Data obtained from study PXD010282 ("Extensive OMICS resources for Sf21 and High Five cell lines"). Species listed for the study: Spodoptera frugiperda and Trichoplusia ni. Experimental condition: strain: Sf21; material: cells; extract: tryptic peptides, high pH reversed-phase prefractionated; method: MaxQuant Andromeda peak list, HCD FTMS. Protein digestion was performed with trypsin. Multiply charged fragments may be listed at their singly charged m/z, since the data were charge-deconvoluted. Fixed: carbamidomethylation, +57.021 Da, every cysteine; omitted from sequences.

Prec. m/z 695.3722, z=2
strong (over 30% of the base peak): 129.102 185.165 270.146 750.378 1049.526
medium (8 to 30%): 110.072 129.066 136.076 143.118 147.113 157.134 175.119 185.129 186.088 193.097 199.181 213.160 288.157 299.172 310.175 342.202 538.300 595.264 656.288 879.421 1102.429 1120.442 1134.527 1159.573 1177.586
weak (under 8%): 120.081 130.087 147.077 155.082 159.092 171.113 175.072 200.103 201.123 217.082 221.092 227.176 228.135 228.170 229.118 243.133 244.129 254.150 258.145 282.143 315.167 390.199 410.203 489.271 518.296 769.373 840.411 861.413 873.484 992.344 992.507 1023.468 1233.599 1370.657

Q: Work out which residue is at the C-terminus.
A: Arginine, i.e. R.

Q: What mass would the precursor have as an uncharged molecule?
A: Applying (m/z − 1.00728) × 2 yields 1388.730 Da.

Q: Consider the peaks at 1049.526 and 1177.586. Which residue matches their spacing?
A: For a gap of 128.060, the match is glutamine (Q), with residue mass 128.059.

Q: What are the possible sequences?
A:
- LVQGLEPDTVYR, 0.99

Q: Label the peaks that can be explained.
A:
175.119  y1
538.300  y4
750.378  y6
879.421  y7
992.507  y8
1049.526  y9
1177.586  y10
213.160  b2
861.413  y7-H2O
1159.573  y10-H2O
185.165  a2
299.172  QGL internal
136.076  imm(Y)

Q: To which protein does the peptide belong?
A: SFRICE_021841 (SFRICE_021841, A0A2H1W0Y8, Spodoptera frugiperda), residues 929 to 940; it is shared, with other genes numbering 1.

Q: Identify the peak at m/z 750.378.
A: The ion observed at m/z 750.378 is y6. It represents the last 6 residues (PDTVYR), charge 1+.

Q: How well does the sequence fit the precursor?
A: By calculation the m/z is 695.3723, which means an error of -0.1 ppm.

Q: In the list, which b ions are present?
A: b2.